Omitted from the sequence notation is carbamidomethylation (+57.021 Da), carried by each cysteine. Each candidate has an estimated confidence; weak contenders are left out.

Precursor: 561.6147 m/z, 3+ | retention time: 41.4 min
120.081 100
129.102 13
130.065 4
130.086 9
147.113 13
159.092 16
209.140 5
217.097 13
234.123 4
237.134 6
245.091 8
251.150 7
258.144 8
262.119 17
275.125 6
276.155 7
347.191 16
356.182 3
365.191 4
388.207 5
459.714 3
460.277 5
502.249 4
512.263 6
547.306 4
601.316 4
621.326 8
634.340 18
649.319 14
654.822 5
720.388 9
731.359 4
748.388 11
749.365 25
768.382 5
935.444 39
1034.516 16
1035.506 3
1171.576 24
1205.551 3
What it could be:
1. FNLHHVWDSSIAEK (99%)
Precursor mass error: +0.6 ppm
Cleavages seen: 13 of 13
Protein: Nuclease S1 (SMACR_01596, A0A8S8ZWP7)
Position in protein: 166-179
Stretches of unproven order: none
Peak annotations: 147.11 y1 | 276.16 y2 | 347.19 y3 | 460.28 y4 | 547.31 y5 | 634.34 y6 | 749.37 y7 | 935.44 y8 | 1034.52 y9 | 1171.58 y10 | 654.82 y11^2 | 768.38 y13^2 | 262.12 b2 | 512.26 b4 | 649.32 b5 | 748.39 b6 | 129.10 y1-H2O | 130.09 y1-NH3 | 258.14 y2-H2O | 459.71 y8-NH3^2 | 245.09 b2-NH3 | 731.36 b6-NH3 | 1205.55 b10-H2O | 234.12 a2 | 621.33 a5 | 720.39 a6 | 209.14 int. HV-CO | 237.13 int. HV | 251.15 int. LH | 275.13 int. HH | 365.19 int. NLH | 388.21 int. LHH | 502.25 int. NLHH | 120.08 F immonium | 159.09 W immonium

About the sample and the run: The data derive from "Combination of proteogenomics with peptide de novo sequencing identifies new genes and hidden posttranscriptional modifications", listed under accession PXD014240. In terms of species, the sample is from Sordaria macrospora. Recorded for this sample: strain: R19027 (wild type); genotype: wild type; genome: PRJNA391581; material: mycelium; time: 7 days; medium: BMM liquid medium; method: trypsin digestion, pH 8. The proteins had been digested by trypsin.